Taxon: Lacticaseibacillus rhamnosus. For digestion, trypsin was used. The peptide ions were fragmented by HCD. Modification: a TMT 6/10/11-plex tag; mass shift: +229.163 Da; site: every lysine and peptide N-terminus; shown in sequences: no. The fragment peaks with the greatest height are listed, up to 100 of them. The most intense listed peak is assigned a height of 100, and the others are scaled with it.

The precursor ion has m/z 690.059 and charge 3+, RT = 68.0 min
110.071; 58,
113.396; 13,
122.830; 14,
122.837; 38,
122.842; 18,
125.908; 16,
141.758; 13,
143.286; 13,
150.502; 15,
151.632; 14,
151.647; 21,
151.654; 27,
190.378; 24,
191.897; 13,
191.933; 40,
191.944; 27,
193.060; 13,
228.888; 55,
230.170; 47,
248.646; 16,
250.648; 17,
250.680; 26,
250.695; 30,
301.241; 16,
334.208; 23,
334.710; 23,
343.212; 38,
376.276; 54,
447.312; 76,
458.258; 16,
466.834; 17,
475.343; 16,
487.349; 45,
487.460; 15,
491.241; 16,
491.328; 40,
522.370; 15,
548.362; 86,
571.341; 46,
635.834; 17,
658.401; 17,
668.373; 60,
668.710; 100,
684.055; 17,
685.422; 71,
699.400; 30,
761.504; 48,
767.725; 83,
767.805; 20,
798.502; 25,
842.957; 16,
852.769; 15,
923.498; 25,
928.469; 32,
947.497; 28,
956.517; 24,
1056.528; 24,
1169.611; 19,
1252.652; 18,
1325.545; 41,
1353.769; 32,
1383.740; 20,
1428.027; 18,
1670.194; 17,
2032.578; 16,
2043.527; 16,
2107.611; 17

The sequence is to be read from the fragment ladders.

The precursor's neutral mass is 2067.155 Da, given m/z 690.059 and charge 3+.

y series, read from the C-terminus, beginning at water plus a proton (19.018):
y1 376.276: +357.258 = K(+229.16)
y2 447.312: +71.036 = A
y3 548.362: +101.050 = T
y4 685.422: +137.060 = H
y5 798.502: +113.080 = L/I
Subtract the last y ion from the whole peptide (MH+): 1269.66 = unidentified residues

b series | from N-terminus | start H+ (1.007):
b2 458.258: +457.251 = a gap that may be M + P, or N + N, after taking off the terminal +229.16 (this step gives no order)
b3 571.341: +113.083 = L/I
b4 699.400: +128.059 = Q
b6 928.469: +229.069 = a gap that may be D + N (this step gives no order)
b7 1056.528: +128.059 = Q
b8 1169.611: +113.083 = L/I
b10 1383.740: +214.129 = a gap that may be L/I + T (this step gives no order)

Given the precursor mass, the b ion at 1169.611 and the y ion at 798.502 break bonds that are 101.06 apart: T

That gives <457.251>LQ<229.069>QLTLHTAK; these steps do not settle the rest. Leu and Ile weigh the same, so both are written L.

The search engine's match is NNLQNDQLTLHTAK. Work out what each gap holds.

457.251 Da is (tmt)-NN, whose residues add up to 457.249.
229.069 Da is ND, whose residues add up to 229.070.
Its calculated mass is 2067.148 Da, and the precursor gives 2067.155.

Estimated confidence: secure
Assignments: imm. H 110.07; whole tag 230.17; y4-H2O 2+ 334.21; y4 2+ 343.21; y1 376.28; y2 447.31; b2 458.26; y3 548.36; b3 571.34; precursor-H2O 3+ 684.06; y4 685.42; b4 699.40; y5 798.50; b6 928.47; b7 1056.53; b8 1169.61; b9-H2O 1252.65; b10 1383.74